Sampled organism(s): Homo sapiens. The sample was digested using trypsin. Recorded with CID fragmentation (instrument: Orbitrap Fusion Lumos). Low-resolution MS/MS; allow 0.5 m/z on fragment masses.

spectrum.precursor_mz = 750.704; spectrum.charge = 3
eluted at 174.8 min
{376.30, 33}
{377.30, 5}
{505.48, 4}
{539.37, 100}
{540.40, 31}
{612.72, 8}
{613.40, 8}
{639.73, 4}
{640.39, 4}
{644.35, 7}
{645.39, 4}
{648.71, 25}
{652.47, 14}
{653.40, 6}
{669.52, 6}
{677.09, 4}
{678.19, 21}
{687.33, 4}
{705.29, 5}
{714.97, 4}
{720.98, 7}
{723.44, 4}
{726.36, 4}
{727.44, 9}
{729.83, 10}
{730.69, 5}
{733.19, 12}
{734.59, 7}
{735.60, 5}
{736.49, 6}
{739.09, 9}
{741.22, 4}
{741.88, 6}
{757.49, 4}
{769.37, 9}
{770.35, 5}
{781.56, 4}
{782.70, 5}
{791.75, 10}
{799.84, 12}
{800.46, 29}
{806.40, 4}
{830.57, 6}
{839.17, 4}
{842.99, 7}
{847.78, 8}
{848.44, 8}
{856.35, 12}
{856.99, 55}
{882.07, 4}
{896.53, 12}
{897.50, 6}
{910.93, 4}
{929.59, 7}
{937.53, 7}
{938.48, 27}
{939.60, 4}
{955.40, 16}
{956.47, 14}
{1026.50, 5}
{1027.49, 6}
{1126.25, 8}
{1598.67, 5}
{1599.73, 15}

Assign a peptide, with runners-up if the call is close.
FNAC(cam)FESVATNIDEIYK(tmt)
Probability correct: 99%

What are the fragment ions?
376.30 = y1 +K(tmt), 539.37 = y2 +Y, 652.47 = y3 +I, 781.56 = y4 +E, 896.53 = y5 +D, 648.71 = y9^2, 640.39 = b5, 769.37 = b6 +E, 856.35 = b7 +S, 955.40 = b8 +V, 1026.50 = b9 +A, 678.19 = b12^2 +TNI, 1598.67 = b14 +DE, 799.84 = b14^2, 726.36 = b13-H2O^2, 377.30 = y1 iso1, 540.40 = y2 iso1, 653.40 = y3 iso1, 770.35 = b6 iso1, 897.50 = y5 iso1